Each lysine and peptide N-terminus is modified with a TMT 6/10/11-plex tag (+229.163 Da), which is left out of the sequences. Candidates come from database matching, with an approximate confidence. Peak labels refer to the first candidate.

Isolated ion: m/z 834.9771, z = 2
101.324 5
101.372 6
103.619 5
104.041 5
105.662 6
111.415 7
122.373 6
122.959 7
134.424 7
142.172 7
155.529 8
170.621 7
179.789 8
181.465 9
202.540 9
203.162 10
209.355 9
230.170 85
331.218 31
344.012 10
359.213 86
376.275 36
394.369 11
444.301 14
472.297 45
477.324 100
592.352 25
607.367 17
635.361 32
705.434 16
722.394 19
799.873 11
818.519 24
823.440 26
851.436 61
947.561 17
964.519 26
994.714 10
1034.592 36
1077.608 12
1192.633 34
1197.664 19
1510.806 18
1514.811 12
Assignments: cleaved tag (230.17); a1 (331.22); b1 (359.21); y1 (376.28); a2 (444.30); b2 (472.30); y2 (477.32); y3 (592.35); a3 (607.37); b3 (635.36); y4 (705.43); b4 (722.39); y5 (818.52); a5 (823.44); b5 (851.44); y6 (947.56); b6 (964.52); y7 (1034.59); b7 (1077.61); b8 (1192.63); y8 (1197.66)
Assignment: ELYSEILDTK (secure, 99%)
Chemical formula: C70[13C]8H127N13[15N]2O24 | Calculated monoisotopic mass: 1667.9387 Da | Precursor mass error: +0.5 ppm | Matched intensity: 80% | Precursor neutral mass: 1667.940 Da | Stretches of unproven order: none

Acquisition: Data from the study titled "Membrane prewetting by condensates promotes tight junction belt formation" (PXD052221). Organism(s): Canis lupus familiaris. Recorded for this sample: strain: MDCK-II. Proteolysis: trypsin. The mass spectrometer was Orbitrap Fusion Lumos.